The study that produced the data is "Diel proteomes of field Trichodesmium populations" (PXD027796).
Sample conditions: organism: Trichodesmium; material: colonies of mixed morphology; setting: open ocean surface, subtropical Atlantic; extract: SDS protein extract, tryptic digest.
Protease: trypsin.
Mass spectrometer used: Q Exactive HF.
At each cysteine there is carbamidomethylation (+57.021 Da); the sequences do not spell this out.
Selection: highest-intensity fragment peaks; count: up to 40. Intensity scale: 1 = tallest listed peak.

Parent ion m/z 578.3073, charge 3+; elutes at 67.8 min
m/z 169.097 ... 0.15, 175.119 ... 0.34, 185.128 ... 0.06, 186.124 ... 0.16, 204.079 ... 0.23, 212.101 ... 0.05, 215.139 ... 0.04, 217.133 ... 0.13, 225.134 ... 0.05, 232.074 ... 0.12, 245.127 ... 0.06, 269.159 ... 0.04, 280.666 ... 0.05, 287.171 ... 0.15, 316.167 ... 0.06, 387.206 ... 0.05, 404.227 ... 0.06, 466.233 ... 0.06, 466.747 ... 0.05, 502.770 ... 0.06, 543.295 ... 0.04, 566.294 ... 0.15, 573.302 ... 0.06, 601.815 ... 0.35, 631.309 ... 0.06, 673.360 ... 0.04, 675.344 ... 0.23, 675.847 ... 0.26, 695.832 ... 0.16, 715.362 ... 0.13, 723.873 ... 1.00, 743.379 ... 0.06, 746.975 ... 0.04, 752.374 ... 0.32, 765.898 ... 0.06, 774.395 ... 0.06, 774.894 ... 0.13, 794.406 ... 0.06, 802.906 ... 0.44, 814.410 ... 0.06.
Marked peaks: y1 = 175.119 | y5++ = 280.666 | y9++ = 466.747 | y11++ = 566.294 | y12++ = 601.815 | y13++ = 675.344 | y14++ = 723.873 | y15++ = 774.395 | y16++ = 802.906 | b2 = 186.124 | b3 = 287.171 | b7 = 673.360 | y5-NH3 = 543.295 | y7-NH3 = 743.379 | y8-NH3 = 814.410 | y14-NH3++ = 715.362 | y16-NH3++ = 794.406 | b2-NH3 = 169.097 | b3-H2O = 269.159 | PF-CO internal = 217.133 | PF internal = 245.127 | PFA internal = 316.167 | y13++ isotope = 675.847
Hits: {"KGTPFAAQTAAESAARR": 0.99}
Theoretical neutral mass: 1731.9016 Da
Intensity explained: 72%
Bonds covered: 10 of 16
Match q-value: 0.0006
Precursor neutral mass: 1731.900 Da
Residues the ladder does not order: T9-E12, S13-R16